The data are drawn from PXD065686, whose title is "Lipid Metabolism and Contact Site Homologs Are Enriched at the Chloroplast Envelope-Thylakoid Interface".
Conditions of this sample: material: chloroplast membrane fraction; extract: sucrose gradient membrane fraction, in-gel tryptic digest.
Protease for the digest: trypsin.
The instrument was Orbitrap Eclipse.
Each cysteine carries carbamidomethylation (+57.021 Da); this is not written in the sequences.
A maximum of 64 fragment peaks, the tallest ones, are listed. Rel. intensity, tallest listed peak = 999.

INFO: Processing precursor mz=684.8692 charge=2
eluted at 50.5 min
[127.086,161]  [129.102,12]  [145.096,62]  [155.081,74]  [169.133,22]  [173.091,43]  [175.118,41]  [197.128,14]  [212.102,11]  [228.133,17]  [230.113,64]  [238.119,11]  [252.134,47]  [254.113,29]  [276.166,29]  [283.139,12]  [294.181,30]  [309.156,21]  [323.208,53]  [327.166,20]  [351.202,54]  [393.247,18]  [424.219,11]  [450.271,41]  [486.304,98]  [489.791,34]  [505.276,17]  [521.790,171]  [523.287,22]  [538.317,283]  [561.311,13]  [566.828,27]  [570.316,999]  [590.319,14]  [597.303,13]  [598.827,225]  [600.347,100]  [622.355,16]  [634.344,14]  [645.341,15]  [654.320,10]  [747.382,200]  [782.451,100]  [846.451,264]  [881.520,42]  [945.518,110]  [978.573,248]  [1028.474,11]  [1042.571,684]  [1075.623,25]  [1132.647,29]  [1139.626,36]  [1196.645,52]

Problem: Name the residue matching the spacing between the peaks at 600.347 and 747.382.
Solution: Between the peaks lies a gap of 147.035, matching methionine (M) with oxidation, for which the residue mass is 147.035.

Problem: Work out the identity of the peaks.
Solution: a_2 = 145.096 | b_2-H2O = 155.081 | PV-CO internal = 169.133 | b_2 = 173.091 | y_1 = 175.118 | PV internal = 197.128 | b_3-H2O = 212.102 | b_3 = 230.113 | GPP internal = 252.134 | y_2 = 276.166 | PPV internal = 294.181 | b_4-H2O = 309.156 | b_4 = 327.166 | GPPV internal = 351.202 | PPVV internal = 393.247 | b_5 = 424.219 | y_4 = 486.304 | y_9-CH4SO 2+ = 489.791 | b_6-H2O = 505.276 | y_9 2+ = 521.790 | b_6 = 523.287 | y_10-CH4SO 2+ = 538.317 | y_10-H2O 2+ = 561.311 | y_11-CH4SO 2+ = 566.828 | y_10 2+ = 570.316 | y_11-NH3 2+ = 590.319 | y_11 2+ = 598.827 | y_5 = 600.347 | b_7 = 622.355 | y_12 2+ = 634.344 | y_6 = 747.382 | y_7-CH4SO = 782.451 | y_7 = 846.451 | y_8-CH4SO = 881.520 | y_8 = 945.518 | y_9-CH4SO = 978.573 | y_9 = 1042.571 | y_10-CH4SO = 1075.623 | y_11-CH4SO = 1132.647 | y_10 = 1139.626 | y_11 = 1196.645

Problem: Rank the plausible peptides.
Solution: TAGPPVVM(ox)NPITR
How sure: confident

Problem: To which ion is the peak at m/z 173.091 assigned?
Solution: The peak at m/z 173.091 comes from b_2, that is, the first 2 residues (TA), charge 1+.